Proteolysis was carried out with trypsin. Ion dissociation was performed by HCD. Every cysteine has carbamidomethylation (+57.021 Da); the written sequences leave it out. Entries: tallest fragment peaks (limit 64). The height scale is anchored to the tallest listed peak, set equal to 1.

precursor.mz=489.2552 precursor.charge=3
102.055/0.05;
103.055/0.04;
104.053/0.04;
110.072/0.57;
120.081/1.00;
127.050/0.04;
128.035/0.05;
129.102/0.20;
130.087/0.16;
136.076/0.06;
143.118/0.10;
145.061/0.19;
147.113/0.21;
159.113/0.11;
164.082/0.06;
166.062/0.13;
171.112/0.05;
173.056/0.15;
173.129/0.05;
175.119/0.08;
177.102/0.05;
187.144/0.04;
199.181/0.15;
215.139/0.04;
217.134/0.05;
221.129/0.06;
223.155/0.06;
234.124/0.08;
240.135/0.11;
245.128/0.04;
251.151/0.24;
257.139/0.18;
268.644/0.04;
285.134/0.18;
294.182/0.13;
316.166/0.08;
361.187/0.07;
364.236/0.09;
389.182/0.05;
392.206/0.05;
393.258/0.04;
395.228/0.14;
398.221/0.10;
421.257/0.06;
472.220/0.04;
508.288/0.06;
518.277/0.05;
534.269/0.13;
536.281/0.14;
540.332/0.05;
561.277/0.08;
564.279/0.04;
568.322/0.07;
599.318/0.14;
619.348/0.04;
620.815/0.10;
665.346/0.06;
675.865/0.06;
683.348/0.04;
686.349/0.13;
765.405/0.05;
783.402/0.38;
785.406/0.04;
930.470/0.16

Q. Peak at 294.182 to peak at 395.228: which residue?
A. The peaks are 101.046 apart, matching threonine (T) with residue mass 101.048.

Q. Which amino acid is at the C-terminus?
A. Lysine, K.

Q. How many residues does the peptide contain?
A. 13 residues in total.

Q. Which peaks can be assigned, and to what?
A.
  110.07 imm H
  120.08 imm F
  129.10 y1-H2O
  130.09 y1-NH3
  143.12 internal-GL-CO
  145.06 a2
  147.11 y1
  171.11 internal-GL
  173.06 b2
  217.13 internal-FP-CO
  223.16 internal-IH-CO
  245.13 internal-FP
  251.15 internal-IH
  257.14 internal-HF-CO
  268.64 b5^2
  285.13 internal-HF
  294.18 y2
  364.24 internal-LIH
  389.18 internal-FPSG
  392.21 y7^2
  395.23 y3
  398.22 internal-IHF
  421.26 internal-GLIH
  508.29 a5
  518.28 b5-H2O
  534.27 y9^2
  536.28 b5
  599.32 y5
  665.35 b6-H2O
  675.87 y12^2
  683.35 b6
  686.35 y6
  783.40 y7
  930.47 y8

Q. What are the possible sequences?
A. N[+0.9840]GLIHFPSGFTFK
Confidence: very strong
Next best: -

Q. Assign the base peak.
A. The m/z 120.081 peak is imm F, meaning the immonium ion of phenylalanine.